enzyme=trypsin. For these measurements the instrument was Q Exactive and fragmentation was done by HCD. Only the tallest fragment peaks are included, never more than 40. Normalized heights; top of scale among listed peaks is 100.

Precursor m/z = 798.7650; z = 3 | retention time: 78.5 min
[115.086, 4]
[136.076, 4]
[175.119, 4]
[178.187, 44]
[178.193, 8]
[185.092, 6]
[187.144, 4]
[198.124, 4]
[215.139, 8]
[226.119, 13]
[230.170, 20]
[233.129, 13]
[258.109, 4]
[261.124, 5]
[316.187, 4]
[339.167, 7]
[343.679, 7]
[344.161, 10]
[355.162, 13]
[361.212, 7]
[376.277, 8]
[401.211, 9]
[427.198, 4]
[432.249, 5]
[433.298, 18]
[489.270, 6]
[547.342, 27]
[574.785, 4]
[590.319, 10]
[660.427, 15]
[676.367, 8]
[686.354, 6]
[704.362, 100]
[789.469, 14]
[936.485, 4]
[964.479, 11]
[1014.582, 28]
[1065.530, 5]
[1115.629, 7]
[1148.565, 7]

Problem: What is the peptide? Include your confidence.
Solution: (tmt)-MAGTNPYTTITPQEINGK(tmt)
ID confidence: 0.99

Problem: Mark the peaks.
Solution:
- 376.277: y1
- 433.298: y2
- 547.342: y3
- 660.427: y4
- 789.469: y5
- 1014.582: y7
- 1115.629: y8
- 361.212: b1
- 432.249: b2
- 489.270: b3
- 590.319: b4
- 704.362: b5
- 964.479: b7
- 1065.530: b8
- 686.354: b5-H2O
- 1148.565: b9-H2O
- 676.367: a5
- 936.485: a7
- 187.144: TI-CO internal
- 198.124: PQ-CO internal
- 215.139: TI internal
- 226.119: PQ internal
- 233.129: PY-CO internal
- 258.109: QE internal
- 261.124: PY internal
- 316.187: TTI internal
- 355.162: PQE internal
- 136.076: imm. Y
- 230.170: tag ion